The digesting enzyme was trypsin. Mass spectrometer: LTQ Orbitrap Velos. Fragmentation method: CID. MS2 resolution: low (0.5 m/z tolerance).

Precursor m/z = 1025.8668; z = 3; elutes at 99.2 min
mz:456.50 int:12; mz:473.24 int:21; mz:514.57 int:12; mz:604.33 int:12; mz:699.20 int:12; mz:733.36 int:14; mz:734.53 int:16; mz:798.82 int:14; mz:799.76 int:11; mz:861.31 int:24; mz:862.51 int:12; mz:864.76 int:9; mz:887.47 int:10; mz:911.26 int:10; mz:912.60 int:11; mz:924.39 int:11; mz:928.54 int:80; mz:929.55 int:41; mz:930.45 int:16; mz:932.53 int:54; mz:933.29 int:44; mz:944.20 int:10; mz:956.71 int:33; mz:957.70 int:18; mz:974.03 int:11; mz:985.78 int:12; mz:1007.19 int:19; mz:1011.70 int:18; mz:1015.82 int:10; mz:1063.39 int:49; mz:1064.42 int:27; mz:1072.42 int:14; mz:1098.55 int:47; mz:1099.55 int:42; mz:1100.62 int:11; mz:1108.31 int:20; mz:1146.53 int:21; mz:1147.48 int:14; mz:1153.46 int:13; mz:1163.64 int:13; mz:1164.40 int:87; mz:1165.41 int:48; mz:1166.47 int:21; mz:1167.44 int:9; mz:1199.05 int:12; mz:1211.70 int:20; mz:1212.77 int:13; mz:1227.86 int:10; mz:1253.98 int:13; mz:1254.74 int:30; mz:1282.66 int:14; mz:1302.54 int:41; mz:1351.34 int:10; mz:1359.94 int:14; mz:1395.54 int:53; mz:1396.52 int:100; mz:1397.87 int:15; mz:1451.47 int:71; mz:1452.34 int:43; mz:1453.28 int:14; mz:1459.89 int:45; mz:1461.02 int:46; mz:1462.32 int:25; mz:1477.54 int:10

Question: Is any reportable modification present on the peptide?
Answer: Yes, it bears a TMT 6/10/11-plex tag on the N-terminus and a TMT 6/10/11-plex tag on K22.

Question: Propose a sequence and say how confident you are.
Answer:
1. [+229.1629]-QDMEQAMTPSEMANALGLPALK[+229.1629]DR, 0.99

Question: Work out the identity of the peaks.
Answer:
928.54	y_6
1098.55	y_8
1211.70	y_9
1282.66	y_10
734.53	y_12^2
864.76	y_14^2
956.71	y_16^2
1007.19	y_17^2
1072.42	y_18^2
1108.31	y_19^2
1302.54	y_22^2
1359.94	y_23^2
473.24	b_2
604.33	b_3
733.36	b_4
861.31	b_5
1063.39	b_7
1164.40	b_8
1477.54	b_11
1451.47	b_23^2
1146.53	b_8-H2O
932.53	b_15^2 or b_6
929.55	y_6 iso1
1064.42	b_7 iso1
1147.48	b_8-H2O iso1
1165.41	b_8 iso1
1212.77	y_9 iso1